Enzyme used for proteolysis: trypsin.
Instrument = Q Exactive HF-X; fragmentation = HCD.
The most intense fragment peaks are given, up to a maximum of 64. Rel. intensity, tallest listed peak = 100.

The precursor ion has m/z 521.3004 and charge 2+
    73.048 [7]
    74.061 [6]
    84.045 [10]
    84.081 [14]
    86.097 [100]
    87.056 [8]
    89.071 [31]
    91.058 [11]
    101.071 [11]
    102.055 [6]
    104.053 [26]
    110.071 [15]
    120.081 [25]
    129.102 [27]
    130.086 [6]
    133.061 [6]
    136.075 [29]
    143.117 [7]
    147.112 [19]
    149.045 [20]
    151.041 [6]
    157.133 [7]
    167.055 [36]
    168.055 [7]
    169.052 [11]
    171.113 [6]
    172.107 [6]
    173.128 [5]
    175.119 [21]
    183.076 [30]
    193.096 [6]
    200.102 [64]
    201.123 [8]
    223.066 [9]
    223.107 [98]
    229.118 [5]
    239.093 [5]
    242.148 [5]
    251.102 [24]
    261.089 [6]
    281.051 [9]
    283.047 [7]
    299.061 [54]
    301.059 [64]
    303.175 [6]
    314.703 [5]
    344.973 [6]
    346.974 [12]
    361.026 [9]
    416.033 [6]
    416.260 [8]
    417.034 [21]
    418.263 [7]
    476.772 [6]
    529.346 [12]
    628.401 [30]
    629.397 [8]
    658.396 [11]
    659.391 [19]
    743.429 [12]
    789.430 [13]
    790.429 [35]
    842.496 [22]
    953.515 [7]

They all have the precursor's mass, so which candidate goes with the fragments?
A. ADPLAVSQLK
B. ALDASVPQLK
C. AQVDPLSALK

C, sequence AQVDPLSALK. Matching b and y ions: 1 for A, 1 for B and 7 for C.

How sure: near certain, 99%
Fragment annotation: 84.045 [immonium Q-NH3], 84.081 [immonium K-NH3], 86.097 [immonium L/I], 101.071 [immonium Q], 129.102 [y1-H2O], 130.086 [y1-NH3], 147.112 [y1], 172.107 [a2], 183.076 [b2-NH3], 200.102 [b2], 314.703 [y6++], 418.263 [y4], 476.772 [y9-H2O++], 628.401 [y6], 743.429 [y7], 842.496 [y8]